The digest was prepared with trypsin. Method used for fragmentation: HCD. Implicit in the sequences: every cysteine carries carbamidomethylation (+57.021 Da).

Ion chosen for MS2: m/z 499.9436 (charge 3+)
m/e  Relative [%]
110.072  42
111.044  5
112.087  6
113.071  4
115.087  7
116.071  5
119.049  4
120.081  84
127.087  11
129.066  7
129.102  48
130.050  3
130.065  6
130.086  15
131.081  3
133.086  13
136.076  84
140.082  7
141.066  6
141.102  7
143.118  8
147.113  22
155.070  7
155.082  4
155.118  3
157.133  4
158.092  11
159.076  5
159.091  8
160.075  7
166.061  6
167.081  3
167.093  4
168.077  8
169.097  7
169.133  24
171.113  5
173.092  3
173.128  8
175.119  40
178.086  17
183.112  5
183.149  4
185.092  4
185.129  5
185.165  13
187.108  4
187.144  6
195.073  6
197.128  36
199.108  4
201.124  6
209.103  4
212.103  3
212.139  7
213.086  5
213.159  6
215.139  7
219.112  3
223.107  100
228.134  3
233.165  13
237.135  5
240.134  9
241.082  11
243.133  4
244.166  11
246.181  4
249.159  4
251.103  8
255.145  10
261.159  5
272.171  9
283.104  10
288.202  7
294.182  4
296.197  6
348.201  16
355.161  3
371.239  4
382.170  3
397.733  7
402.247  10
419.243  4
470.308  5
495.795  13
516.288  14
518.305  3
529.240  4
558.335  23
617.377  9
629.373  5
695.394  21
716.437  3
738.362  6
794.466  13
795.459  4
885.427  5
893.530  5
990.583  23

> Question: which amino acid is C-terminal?
R = arginine.

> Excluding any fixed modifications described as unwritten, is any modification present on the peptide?
Modifications to report: none.

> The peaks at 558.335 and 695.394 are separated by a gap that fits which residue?
The spacing comes out at 137.059. That corresponds to histidine (H), residue mass 137.059.

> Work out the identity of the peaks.
223.107 a2; 136.076 Y immonium; 110.072 H immonium; 175.119 y1; 990.583 y10; 558.335 y6; 695.394 y7; 348.201 y7 2+; 495.795 y10 2+; 794.466 y8; 158.092 y1-NH3; 402.247 y4; 251.103 b2; 288.202 y2; 397.733 y8 2+; 112.087 R-NH3 immonium; 296.197 internal VPV; 893.530 y9; 228.134 internal GGL

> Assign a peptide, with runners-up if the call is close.
SYGTVPVVHGVGGLR
Confidence: near certain, 99%

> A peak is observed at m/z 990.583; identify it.
The annotation at m/z 990.583 is y10, which stands for the last 10 residues (PVVHGVGGLR), charge 1+.

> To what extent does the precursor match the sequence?
That is an error of -0.7 ppm, since the calculated m/z is 499.9439.

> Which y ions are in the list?
y1, y2, y4, y6, y7, y8, y9 and y10.